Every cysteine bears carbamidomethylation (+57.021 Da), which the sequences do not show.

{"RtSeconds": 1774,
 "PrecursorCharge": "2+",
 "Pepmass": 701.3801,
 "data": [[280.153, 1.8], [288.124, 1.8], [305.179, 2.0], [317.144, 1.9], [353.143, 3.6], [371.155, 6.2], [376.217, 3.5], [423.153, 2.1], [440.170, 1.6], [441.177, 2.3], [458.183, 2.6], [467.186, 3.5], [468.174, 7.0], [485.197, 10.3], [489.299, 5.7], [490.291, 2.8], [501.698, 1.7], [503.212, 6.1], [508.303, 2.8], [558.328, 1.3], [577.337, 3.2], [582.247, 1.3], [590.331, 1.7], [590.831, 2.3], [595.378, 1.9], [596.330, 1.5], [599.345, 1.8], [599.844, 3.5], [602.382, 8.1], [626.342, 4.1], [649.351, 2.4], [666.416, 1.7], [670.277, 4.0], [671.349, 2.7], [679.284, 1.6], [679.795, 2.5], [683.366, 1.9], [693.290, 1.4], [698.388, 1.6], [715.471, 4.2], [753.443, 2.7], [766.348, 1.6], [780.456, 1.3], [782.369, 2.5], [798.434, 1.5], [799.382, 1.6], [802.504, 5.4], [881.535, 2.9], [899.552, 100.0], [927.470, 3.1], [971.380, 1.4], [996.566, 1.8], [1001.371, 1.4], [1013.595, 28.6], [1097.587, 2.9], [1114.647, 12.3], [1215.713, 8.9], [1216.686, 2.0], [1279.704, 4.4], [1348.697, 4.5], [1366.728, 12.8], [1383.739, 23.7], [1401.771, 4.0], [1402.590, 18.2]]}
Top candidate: DATTNPSLILAASK
Certainty: confident
Mods: none
Chemical formula: C60H104N16O22
Calculated monoisotopic mass: 1400.7511 Da
Share of listed intensity explained: 61%
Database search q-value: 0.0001
Source protein: Transaldolase (PDIGIT_LOCUS14027, A0A9W4UTG1)
Residues: 32-45
Protein's organism: Periconia digitata
Precursor neutral mass: 1400.746 Da
Order not fixed by the main ion series: D1-A2, A12-K14
Fragment assignments: b3 at 288.12 | y3 at 305.18 | int. TTN at 317.14 | b4-H2O at 371.16 | y4 at 376.22 | b5-H2O at 485.20 | y5 at 489.30 | b5 at 503.21 | b6-H2O at 582.25 | int. PSLILA at 595.38 | y12-H2O++ at 599.35 | y12-NH3++ at 599.84 | y6 at 602.38 | b7-NH3 at 670.28 | y7 at 715.47 | b8-H2O at 782.37 | y8 at 802.50 | y9-H2O at 881.54 | y9 at 899.55 | y10-NH3 at 996.57 | y10 at 1013.60 | b11 at 1097.59 | y11 at 1114.65 | y12 at 1215.71

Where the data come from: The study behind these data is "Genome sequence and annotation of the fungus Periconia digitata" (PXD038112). Sample from Periconia digitata. Peptides were produced with trypsin as the protease. Mass spectrometer used: timsTOF Pro.